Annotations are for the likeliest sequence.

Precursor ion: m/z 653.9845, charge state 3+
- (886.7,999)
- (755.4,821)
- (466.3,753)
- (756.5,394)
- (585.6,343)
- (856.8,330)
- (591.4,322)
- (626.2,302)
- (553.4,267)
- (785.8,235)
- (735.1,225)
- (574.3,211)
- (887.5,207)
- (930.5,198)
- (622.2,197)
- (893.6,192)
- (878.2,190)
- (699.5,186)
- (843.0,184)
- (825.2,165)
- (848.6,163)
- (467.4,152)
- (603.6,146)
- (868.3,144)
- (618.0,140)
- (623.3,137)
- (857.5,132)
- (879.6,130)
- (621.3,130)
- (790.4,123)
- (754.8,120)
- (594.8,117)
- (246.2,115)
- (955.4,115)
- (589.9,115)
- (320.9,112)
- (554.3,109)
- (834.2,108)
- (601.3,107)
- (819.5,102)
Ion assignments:
ion	m/z
y3+	466.3
y4+	553.4
y5++	320.9
y6+	755.4
y7+	868.3
y8+	955.4
y10++	585.6
y12++	699.5
y13++	735.1
y14++	785.8
y15++	843.0
y16++	886.7
y16+++	591.4
b8+	790.4
b12++	603.6
b17++	893.6
y3+ 13C	467.4
y4+ 13C	554.3
y6+ 13C	756.5
Best hit: TSSDTAKVTNSLDSSPH[Carbamidomethyl]R, 70%
Precursor neutral mass: 1958.932 Da

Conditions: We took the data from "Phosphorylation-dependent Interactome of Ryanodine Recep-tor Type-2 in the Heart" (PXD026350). Organism of origin: Mus musculus. The study maps proteins that bind the cardiac ryanodine receptor RyR2 in mouse ventricles and asks how phosphorylation at serine 2814 changes these interactions. Wild-type ventricular lysates were pulled down with anti-RyR2 antibody, IgG isotype control or beads only. Parallel anti-RyR2 pull-downs were done from wild-type, S2814A (non-phosphorylatable) and S2814D (phosphomimetic) knock-in mice. Proteins were subjected to digestion with trypsin. Spectra were acquired by CID fragmentation; the instrument was LTQ Orbitrap Discovery. The fragment scans are low resolution (about ±0.5 m/z).